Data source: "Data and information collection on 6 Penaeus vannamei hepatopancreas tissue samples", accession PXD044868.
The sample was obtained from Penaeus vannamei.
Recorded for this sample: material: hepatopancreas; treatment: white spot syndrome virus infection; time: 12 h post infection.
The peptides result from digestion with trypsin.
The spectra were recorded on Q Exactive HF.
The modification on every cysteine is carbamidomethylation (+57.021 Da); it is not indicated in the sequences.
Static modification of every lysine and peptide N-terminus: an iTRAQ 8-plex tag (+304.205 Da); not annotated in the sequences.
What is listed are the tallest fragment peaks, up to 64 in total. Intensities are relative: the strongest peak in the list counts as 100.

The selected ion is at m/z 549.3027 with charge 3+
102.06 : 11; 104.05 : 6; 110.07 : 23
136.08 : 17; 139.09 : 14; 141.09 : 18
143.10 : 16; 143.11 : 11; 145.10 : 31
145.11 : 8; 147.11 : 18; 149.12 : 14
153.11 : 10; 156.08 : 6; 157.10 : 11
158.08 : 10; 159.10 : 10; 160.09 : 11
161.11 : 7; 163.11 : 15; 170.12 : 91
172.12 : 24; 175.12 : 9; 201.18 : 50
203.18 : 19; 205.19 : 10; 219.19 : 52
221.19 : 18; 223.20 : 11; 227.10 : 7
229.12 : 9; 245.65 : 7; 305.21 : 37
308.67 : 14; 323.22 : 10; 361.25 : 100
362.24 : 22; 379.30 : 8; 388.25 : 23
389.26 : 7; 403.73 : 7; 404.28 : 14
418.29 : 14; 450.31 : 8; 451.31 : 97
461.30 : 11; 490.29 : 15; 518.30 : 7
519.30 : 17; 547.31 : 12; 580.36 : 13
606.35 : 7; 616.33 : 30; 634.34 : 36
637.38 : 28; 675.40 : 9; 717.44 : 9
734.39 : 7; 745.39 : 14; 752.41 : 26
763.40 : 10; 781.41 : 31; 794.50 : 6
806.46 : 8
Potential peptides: {"GQGSFLN[+0.9840]GEK": "high, 99%"}
Modifications: deamidation on N7; Elemental formula: C58[13C]14H116N18[15N]2O23; Mass error: -4.2 ppm; Intensity explained: 26%; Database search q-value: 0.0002; From protein: Inositol-1-monophosphatase (C7M84_008321, A0A3R7M590); Position in protein: 137-146; Species: Penaeus vannamei; Measured neutral mass: 1644.886 Da; Residues whose order the peaks leave open: G1-Q2
Peaks accounted for:
102.06 → imm(E)
451.31 → y(1)
490.29 → b(2)
547.31 → b(3)
580.36 → y(2)
606.35 → a(4)
616.33 → b(4)-H2O
634.34 → b(4)
637.38 → y(3)
734.39 → y(4)-H2O
752.41 → y(4)
763.40 → b(5)-H2O
781.41 → b(5)